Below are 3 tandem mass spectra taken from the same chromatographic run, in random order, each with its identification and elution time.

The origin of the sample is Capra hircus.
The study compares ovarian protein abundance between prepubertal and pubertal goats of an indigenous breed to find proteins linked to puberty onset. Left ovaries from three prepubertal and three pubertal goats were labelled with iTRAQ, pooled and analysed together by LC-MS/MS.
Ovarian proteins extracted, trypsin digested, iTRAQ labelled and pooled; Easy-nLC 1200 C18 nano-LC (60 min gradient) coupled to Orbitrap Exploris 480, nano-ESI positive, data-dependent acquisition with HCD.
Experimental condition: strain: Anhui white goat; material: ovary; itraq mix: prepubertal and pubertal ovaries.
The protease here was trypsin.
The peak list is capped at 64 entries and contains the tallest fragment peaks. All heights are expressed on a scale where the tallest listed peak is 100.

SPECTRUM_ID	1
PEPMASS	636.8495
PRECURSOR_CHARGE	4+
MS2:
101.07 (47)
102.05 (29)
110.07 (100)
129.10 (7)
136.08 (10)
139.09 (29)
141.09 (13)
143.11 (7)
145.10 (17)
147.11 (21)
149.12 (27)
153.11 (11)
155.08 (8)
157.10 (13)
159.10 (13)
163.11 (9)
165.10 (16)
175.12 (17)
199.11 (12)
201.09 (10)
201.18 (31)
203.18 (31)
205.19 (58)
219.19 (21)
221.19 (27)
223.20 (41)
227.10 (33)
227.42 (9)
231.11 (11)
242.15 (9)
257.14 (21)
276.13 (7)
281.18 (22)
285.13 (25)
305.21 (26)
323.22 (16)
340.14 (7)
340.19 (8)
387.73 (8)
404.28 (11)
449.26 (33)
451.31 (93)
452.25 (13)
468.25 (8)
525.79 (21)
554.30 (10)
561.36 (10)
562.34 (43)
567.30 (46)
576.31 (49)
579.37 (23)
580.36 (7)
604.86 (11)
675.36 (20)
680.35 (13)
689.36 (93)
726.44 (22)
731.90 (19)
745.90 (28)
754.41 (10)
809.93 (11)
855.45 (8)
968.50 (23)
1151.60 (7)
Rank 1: HFGK[iTRAQ8plex]EFTPELQAEFQK[iTRAQ8plex] (near certain, 99%)
Assigned peaks:
101.07	imm(Q)
102.05	imm(E)
110.07	imm(H)
199.11	internal TP
201.09	internal AE
227.10	internal PE
242.15	internal LQ
257.14	a2
276.13	internal FQ
285.13	b2
387.73	b4++
451.31	y1
452.25	b5++
525.79	b6++
562.34	y2-NH3
567.30	b7-H2O++
576.31	b7++
579.37	y2
680.35	b9-H2O++
689.36	b9++
726.44	y3
745.90	b10++
809.93	b11++
1151.60	b7
Eluted at 40.7 min

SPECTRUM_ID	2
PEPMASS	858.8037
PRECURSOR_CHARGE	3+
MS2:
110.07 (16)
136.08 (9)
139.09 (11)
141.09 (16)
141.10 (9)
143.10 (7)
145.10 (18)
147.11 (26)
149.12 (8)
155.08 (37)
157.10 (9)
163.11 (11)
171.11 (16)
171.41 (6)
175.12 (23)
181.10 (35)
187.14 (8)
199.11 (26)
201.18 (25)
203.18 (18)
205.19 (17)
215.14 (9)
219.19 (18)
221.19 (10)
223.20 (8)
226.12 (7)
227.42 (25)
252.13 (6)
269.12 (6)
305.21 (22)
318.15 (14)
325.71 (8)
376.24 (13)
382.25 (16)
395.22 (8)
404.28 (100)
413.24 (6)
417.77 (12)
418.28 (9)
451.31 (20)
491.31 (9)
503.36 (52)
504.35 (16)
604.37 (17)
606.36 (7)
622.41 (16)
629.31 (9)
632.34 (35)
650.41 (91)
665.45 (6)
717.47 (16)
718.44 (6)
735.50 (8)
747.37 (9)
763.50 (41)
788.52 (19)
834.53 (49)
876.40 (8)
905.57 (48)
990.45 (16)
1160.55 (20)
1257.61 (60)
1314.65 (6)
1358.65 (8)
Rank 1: [iTRAQ8plex]-VVFIAAPTITPGLNEDESLQR (near certain, 99%)
Assigned peaks:
155.08	internal PG
171.11	internal GL
175.12	y1
181.10	internal PT-H2O
187.14	internal TI-CO
199.11	internal PT
215.14	internal TI
404.28	b1
413.24	internal PTIT
503.36	b2
622.41	a3
629.31	y11++
632.34	y5
650.41	b3
735.50	a4
747.37	y6
763.50	b4
834.53	b5
876.40	y7
905.57	b6
990.45	y8
1160.55	y10
1257.61	y11
1358.65	y12
Eluted at 56.0 min

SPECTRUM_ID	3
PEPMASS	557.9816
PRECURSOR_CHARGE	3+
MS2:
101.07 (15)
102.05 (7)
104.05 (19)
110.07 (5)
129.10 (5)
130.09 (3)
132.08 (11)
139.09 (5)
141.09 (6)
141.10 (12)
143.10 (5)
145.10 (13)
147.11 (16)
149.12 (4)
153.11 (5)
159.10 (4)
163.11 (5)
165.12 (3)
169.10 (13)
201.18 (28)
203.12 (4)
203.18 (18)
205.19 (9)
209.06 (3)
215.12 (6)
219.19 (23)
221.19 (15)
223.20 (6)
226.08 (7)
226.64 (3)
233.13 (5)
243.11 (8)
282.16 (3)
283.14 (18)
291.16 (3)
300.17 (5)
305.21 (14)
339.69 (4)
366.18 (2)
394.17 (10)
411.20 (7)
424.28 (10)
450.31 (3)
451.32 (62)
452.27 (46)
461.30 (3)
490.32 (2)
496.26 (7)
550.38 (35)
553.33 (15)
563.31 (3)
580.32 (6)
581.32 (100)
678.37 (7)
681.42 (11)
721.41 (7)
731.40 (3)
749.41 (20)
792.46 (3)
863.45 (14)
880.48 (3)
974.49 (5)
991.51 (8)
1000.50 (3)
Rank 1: [iTRAQ8plex]-FEPANQMVK[iTRAQ8plex] (near certain, 99%)
Assigned peaks:
101.07	imm(Q)
102.05	imm(E)
104.05	imm(M)
141.10	internal PA-CO
169.10	internal PA
243.11	internal NQ
283.14	internal PAN
305.21	intact tag
411.20	internal PANQ
424.28	a1
451.32	y1
452.27	b1
550.38	y2
553.33	a2
563.31	b2-H2O
581.32	b2
678.37	b3
681.42	y3
721.41	a4
731.40	b4-H2O
749.41	b4
792.46	y4-NH3
863.45	b5
974.49	b6-NH3
991.51	b6
Eluted at 36.4 min